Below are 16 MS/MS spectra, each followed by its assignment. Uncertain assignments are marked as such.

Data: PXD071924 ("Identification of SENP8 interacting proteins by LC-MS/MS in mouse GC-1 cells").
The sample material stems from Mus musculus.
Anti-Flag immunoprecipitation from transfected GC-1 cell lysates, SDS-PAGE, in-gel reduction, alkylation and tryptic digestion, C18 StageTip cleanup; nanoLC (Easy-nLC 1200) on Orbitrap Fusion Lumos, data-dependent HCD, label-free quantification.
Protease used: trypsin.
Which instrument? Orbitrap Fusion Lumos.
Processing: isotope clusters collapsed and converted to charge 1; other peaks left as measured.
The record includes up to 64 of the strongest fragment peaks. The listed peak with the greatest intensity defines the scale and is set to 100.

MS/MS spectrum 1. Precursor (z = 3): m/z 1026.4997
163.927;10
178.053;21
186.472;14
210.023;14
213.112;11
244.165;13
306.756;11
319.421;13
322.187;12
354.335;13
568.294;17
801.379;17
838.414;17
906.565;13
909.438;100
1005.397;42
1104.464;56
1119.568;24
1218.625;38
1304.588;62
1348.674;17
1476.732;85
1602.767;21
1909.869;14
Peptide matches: {"AAAASESHLAPLVEEPSISLVNC[+57.0215]SGDNNPK": 0.90}
Mods: carbamidomethylation on C23
Formula: C129H209N37O48S
Share of listed intensity explained: 74%
Measured neutral mass: 3076.477 Da
Interpreted peaks: y2 = 244.165 | HLA internal = 322.187 | PLVEE internal = 568.294 | y15++ = 801.379 | b9 = 838.414 | b10 = 909.438 | y9 = 1005.397 | y10 = 1104.464 | b12 = 1119.568 | b13 = 1218.625 | y12 = 1304.588 | b15 = 1476.732

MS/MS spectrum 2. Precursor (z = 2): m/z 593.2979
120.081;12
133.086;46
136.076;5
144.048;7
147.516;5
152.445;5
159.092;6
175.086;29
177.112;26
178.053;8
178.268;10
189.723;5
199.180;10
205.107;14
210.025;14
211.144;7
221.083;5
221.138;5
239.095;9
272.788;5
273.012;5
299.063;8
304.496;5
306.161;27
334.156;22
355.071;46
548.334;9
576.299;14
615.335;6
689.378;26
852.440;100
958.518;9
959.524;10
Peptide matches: {"FWYLQC[+57.0215]LR": 0.90}
Mods: carbamidomethylation on C6
Formula: C57H80N14O12S
Share of listed intensity explained: 41%
Measured neutral mass: 1184.581 Da
Interpreted peaks: Imm-F = 120.081 | Imm-Y = 136.076 | Imm-W = 159.092 | a2 = 306.161 | b2 = 334.156 | y4 = 576.299 | y5 = 689.378 | y6 = 852.440

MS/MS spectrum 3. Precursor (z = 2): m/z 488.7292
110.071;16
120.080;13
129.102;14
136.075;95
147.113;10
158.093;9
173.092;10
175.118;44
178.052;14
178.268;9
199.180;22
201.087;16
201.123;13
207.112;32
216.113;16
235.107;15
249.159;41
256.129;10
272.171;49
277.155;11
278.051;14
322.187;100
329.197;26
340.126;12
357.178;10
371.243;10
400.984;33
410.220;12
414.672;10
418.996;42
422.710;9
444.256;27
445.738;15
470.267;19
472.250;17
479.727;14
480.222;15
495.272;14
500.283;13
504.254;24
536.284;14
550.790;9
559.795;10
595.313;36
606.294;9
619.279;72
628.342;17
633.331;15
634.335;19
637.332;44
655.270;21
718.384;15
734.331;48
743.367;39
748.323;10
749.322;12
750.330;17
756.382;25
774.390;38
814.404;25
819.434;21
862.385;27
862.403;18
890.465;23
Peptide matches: {"DSHTVDFR": 0.98}
Mods: none
Formula: C41H61N13O15
Share of listed intensity explained: 24%
Measured neutral mass: 975.444 Da
Interpreted peaks: Imm-H = 110.071 | Imm-F = 120.080 | y1-NH3 = 158.093 | y1 = 175.118 | y2 = 322.187 | b3 = 340.126 | parent-H2O++ = 479.727 | y4 = 536.284 | y5 = 637.332 | b6 = 655.270 | y6-H2O = 756.382 | y6 = 774.390

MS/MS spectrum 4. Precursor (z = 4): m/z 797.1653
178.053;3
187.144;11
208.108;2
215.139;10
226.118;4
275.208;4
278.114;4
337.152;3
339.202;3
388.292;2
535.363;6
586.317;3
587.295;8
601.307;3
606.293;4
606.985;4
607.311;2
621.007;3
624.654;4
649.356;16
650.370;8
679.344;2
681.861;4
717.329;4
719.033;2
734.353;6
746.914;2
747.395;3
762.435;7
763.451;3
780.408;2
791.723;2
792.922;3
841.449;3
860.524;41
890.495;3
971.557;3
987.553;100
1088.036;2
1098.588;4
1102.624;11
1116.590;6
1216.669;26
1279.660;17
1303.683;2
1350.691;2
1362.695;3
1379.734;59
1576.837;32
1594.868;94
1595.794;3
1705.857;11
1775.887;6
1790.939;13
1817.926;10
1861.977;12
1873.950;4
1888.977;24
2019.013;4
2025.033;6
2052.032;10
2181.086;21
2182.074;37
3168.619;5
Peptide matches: {"QPALGHPGQRPDKEPNLAYEPQLPYIEK": 0.90}
Mods: none
Formula: C144H221N39O43
Share of listed intensity explained: 40%
Measured neutral mass: 3184.632 Da
Interpreted peaks: b2-H2O = 208.108 | b2 = 226.118 | PQL internal = 339.202 | b6-H2O = 586.317 | b6-NH3 = 587.295 | y5 = 649.356 | y6 = 762.435 | y13-H2O++ = 780.408 | y7 = 890.495 | y8 = 987.553 | y9-H2O = 1098.588 | y9 = 1116.590 | y10 = 1279.660 | y11 = 1350.691 | b16-NH3 = 1705.857 | b17-H2O = 1817.926 | b18-H2O = 1888.977 | b19-H2O = 2052.032 | b20-H2O = 2181.086 | b20-NH3 = 2182.074

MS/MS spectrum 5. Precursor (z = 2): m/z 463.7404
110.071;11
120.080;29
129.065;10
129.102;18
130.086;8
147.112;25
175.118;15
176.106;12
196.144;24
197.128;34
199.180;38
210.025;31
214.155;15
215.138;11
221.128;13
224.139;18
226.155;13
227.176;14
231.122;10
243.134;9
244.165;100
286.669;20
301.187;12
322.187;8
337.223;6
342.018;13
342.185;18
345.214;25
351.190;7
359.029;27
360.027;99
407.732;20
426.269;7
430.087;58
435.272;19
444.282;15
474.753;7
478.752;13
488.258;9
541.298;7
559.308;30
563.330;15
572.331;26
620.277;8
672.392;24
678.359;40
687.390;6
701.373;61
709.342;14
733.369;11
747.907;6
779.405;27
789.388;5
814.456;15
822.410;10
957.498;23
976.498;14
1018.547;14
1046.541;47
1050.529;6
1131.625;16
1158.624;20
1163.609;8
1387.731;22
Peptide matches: {"TFDGAFLR": 0.90}
Mods: none
Formula: C43H63N11O12
Share of listed intensity explained: 10%
Measured neutral mass: 925.466 Da
Interpreted peaks: Imm-F = 120.080 | y1 = 175.118 | a2 = 221.128 | y3 = 435.272 | y5 = 563.330 | y6 = 678.359

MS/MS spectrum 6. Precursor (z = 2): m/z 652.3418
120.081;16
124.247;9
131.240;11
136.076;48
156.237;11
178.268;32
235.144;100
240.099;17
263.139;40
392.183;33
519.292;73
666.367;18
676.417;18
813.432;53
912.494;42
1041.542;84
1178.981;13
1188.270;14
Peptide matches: {"YVEANISHKSR": 0.60, "something else": 0.40}
Measured neutral mass: 1302.669 Da
Interpreted peaks: Imm-Y = 136.076 | a2 = 235.144 | b2 = 263.139 | b3 = 392.183 | y8 = 912.494 | y9 = 1041.542

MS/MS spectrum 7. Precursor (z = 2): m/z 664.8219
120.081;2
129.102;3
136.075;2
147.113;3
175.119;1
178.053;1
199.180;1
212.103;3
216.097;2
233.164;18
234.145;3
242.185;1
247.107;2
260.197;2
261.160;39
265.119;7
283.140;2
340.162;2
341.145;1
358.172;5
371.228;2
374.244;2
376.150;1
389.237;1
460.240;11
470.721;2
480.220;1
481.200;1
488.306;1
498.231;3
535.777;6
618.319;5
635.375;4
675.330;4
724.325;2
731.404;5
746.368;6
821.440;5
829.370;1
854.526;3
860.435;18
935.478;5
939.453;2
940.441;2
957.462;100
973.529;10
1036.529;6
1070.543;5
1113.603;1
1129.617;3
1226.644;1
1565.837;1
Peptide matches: {"EYTNGEFVEIK": 0.90}
Mods: none
Formula: C60H89N13O21
Share of listed intensity explained: 14%
Measured neutral mass: 1327.629 Da
Interpreted peaks: Imm-F = 120.081 | y1-H2O = 129.102 | Imm-Y = 136.075 | y1 = 147.113 | y2-H2O = 242.185 | y2 = 260.197 | a2 = 265.119 | y3-H2O = 371.228 | b3-H2O = 376.150 | y3 = 389.237 | y4 = 488.306 | y5 = 635.375 | y7 = 821.440 | y8 = 935.478 | y9 = 1036.529

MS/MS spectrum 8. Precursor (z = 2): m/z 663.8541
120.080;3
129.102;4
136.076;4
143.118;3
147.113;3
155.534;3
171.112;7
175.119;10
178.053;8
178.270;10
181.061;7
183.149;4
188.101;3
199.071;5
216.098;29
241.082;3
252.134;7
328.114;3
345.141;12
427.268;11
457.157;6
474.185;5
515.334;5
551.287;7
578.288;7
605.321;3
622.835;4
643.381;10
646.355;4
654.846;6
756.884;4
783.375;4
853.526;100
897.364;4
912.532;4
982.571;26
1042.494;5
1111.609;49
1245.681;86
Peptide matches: {"SQEEPIQQLVR": 0.99}
Mods: none
Formula: C56H95N17O20
Share of listed intensity explained: 59%
Measured neutral mass: 1325.694 Da
Interpreted peaks: y1 = 175.119 | a2 = 188.101 | b2-NH3 = 199.071 | b2 = 216.098 | b3-NH3 = 328.114 | b3 = 345.141 | y7++ = 427.268 | b4-NH3 = 457.157 | b4 = 474.185 | y4 = 515.334 | y5 = 643.381 | parent-H2O++ = 654.846 | y7 = 853.526 | y8 = 982.571 | y9 = 1111.609

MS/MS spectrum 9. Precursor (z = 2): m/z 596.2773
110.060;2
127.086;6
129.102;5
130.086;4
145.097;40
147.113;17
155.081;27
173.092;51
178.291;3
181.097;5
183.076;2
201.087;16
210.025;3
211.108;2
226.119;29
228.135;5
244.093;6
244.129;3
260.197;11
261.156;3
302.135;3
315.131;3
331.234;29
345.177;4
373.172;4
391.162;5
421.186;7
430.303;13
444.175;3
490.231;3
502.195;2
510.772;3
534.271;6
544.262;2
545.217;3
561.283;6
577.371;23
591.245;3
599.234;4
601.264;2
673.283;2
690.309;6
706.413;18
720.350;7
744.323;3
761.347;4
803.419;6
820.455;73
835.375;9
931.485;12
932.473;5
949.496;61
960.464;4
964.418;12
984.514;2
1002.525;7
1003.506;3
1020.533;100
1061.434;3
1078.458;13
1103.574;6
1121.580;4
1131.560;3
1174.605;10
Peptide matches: {"INEDWLC[+57.0215]NK": 0.90}
Mods: carbamidomethylation on C7
Formula: C51H78N14O17S
Share of listed intensity explained: 13%
Measured neutral mass: 1190.540 Da
Interpreted peaks: y1-H2O = 129.102 | y1-NH3 = 130.086 | y1 = 147.113 | b2-NH3 = 211.108 | b2 = 228.135 | y2-NH3 = 244.129 | y2 = 261.156 | y3 = 421.186 | y4 = 534.271 | y5 = 720.350 | y6 = 835.375 | y7 = 964.418 | y8-NH3 = 1061.434 | y8 = 1078.458

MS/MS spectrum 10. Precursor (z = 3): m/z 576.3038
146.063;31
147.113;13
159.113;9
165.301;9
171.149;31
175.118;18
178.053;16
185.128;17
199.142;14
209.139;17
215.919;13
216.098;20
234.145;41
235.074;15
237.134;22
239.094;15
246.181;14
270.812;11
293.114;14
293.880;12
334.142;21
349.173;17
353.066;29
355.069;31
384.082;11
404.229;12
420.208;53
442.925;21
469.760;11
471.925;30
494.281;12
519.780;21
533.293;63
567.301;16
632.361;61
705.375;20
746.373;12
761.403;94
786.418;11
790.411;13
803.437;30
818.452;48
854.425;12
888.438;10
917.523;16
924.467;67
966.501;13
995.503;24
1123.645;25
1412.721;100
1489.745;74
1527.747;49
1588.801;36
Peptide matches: {"FKQISQAYEVLADSK": 0.99}
Mods: none
Formula: C78H123N19O25
Share of listed intensity explained: 35%
Measured neutral mass: 1725.890 Da
Interpreted peaks: y1 = 147.113 | y2 = 234.145 | y3 = 349.173 | b3 = 404.229 | y4 = 420.208 | y5 = 533.293 | y6 = 632.361 | y7 = 761.403 | b7-NH3 = 786.418 | b7 = 803.437 | y8 = 924.467 | b8 = 966.501 | y9 = 995.503

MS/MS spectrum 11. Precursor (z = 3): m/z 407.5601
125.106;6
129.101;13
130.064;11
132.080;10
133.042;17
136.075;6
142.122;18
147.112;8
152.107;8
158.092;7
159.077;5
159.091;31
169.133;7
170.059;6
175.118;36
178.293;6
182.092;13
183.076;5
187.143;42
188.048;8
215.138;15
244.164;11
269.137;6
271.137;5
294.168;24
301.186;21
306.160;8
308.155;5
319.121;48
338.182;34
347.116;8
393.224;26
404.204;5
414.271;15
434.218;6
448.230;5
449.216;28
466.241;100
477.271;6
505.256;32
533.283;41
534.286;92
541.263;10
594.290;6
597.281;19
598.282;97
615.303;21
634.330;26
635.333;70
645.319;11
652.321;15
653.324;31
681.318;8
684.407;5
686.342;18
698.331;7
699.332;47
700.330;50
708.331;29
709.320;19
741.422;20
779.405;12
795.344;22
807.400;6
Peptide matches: {"RHWGGNVLGPK": 0.90}
Mods: none
Formula: C55H85N19O13
Share of listed intensity explained: 16%
Measured neutral mass: 1219.658 Da
Interpreted peaks: y1-H2O = 129.101 | y1 = 147.112 | Imm-W = 159.091 | y2 = 244.164 | b4++ = 269.137 | b2 = 294.168 | y3 = 301.186 | b7++ = 404.204 | y4 = 414.271 | b5 = 594.290 | y7 = 684.407 | b6 = 708.331 | y8 = 741.422 | a7 = 779.405 | b7 = 807.400

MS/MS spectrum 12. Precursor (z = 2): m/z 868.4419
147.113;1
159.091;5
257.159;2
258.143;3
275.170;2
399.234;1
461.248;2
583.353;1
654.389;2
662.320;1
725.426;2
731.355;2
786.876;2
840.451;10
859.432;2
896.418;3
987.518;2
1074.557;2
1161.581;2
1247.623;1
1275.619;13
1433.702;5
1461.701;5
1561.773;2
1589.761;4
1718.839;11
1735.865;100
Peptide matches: {"RLEALAADFSSNWQK": 0.99}
Mods: none
Formula: C77H118N22O24
Share of listed intensity explained: 94%
Measured neutral mass: 1734.869 Da
Interpreted peaks: y1 = 147.113 | Imm-W = 159.091 | y2-H2O = 257.159 | y2-NH3 = 258.143 | y2 = 275.170 | b3 = 399.234 | y3 = 461.248 | b5 = 583.353 | b6 = 654.389 | y5 = 662.320 | b7 = 725.426 | b13++ = 731.355 | b14-NH3++ = 786.876 | b8 = 840.451 | parent-H2O++ = 859.432 | y7 = 896.418 | b9 = 987.518 | b10 = 1074.557 | b11 = 1161.581 | a12 = 1247.623 | b12 = 1275.619 | a13 = 1433.702 | b13 = 1461.701 | a14 = 1561.773 | b14 = 1589.761 | parent = 1735.865

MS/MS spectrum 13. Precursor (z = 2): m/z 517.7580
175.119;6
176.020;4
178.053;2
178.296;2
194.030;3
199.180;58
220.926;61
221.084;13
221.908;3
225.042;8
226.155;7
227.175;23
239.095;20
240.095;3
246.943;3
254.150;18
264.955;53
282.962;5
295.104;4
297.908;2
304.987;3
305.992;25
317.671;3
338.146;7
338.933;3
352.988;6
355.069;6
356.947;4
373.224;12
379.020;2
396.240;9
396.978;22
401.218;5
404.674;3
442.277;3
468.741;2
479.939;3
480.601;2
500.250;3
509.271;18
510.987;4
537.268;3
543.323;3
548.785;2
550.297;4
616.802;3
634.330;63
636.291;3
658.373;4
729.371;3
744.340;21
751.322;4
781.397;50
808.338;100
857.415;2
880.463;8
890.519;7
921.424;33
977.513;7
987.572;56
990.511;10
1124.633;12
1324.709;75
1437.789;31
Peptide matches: {"LLGDM[+15.9949]WQR": 0.98}
Mods: oxidation on M5
Formula: C45H71N13O13S
Share of listed intensity explained: 26%
Measured neutral mass: 1033.501 Da
Interpreted peaks: y1 = 175.119 | a2 = 199.180 | b2 = 227.175 | y6++ = 404.674 | y4 = 636.291 | y6-CH4SO = 744.340 | y5 = 751.322 | y6 = 808.338 | y7 = 921.424

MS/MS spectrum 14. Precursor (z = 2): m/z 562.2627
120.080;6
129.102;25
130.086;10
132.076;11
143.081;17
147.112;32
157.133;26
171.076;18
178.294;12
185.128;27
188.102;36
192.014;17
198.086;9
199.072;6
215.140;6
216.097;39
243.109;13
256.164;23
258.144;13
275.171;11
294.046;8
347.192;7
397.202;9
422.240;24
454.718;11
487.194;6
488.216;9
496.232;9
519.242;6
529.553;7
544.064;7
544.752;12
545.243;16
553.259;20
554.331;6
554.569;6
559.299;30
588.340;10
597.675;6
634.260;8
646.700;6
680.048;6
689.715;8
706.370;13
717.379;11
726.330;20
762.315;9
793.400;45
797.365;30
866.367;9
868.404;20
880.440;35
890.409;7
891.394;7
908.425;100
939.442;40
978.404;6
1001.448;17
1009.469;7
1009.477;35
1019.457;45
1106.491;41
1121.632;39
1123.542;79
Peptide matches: {"NTDSFHFQK": 0.99}
Mods: none
Formula: C50H70N14O16
Share of listed intensity explained: 42%
Measured neutral mass: 1122.511 Da
Interpreted peaks: Imm-F = 120.080 | y1-H2O = 129.102 | y1-NH3 = 130.086 | y1 = 147.112 | a2 = 188.102 | b2-H2O = 198.086 | b2-NH3 = 199.072 | b2 = 216.097 | y2-NH3 = 258.144 | y2 = 275.171 | y6++ = 397.202 | y3 = 422.240 | y7++ = 454.718 | DSFH internal = 487.194 | y8-H2O++ = 496.232 | parent-H2O++ = 553.259 | y4 = 559.299 | y5 = 706.370 | y6 = 793.400 | y7-H2O = 890.409 | y7-NH3 = 891.394 | y7 = 908.425 | y8 = 1009.477

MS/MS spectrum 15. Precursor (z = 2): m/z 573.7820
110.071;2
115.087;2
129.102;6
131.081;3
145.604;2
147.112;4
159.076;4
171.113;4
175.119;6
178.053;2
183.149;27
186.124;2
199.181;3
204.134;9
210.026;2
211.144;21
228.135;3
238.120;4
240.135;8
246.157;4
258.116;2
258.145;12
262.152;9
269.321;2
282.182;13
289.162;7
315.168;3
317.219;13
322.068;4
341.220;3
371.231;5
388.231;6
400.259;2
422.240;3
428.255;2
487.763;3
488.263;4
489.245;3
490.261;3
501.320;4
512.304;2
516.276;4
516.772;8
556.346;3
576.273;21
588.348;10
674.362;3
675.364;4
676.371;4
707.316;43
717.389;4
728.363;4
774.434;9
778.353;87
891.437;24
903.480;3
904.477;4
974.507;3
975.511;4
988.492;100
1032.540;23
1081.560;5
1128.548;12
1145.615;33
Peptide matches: {"GTPLAMSNEAR": 0.99}
Mods: none
Formula: C46H79N15O17S
Share of listed intensity explained: 57%
Measured neutral mass: 1145.549 Da
Interpreted peaks: a2 = 131.081 | b2 = 159.076 | y1 = 175.119 | PL-CO internal = 183.149 | PL internal = 211.144 | a3 = 228.135 | b3-H2O = 238.120 | y2 = 246.157 | PLA internal = 282.182 | b5-H2O = 422.240 | y4 = 489.245 | y5 = 576.273 | y6 = 707.316 | y7 = 778.353 | y8 = 891.437 | y9 = 988.492

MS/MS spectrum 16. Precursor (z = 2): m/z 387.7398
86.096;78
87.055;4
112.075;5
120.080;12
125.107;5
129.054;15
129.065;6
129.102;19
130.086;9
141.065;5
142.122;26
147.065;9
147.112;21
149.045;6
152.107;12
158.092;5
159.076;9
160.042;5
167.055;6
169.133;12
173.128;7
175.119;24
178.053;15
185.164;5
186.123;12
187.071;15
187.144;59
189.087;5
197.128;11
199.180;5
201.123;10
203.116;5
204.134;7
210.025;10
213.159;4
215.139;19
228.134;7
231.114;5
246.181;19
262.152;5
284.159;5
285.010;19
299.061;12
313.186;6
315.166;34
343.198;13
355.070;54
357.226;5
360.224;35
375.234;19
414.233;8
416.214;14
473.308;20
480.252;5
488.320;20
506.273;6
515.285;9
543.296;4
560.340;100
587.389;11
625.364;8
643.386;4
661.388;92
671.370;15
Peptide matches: {"LTSLNVK": 0.95}
Mods: none
Formula: C34H63N9O11
Share of listed intensity explained: 57%
Measured neutral mass: 773.465 Da
Interpreted peaks: Imm-L/I = 86.096 | Imm-N = 87.055 | y1-H2O = 129.102 | y1-NH3 = 130.086 | y1 = 147.112 | SL-CO internal = 173.128 | a2 = 187.144 | TS internal = 189.087 | b2-H2O = 197.128 | SL internal = 201.123 | b2 = 215.139 | LN internal = 228.134 | y2 = 246.181 | b3-H2O = 284.159 | SLN internal = 315.166 | y3-NH3 = 343.198 | y3 = 360.224 | SLNV internal = 414.233 | TSLN internal = 416.214 | y4 = 473.308 | y5 = 560.340 | y6 = 661.388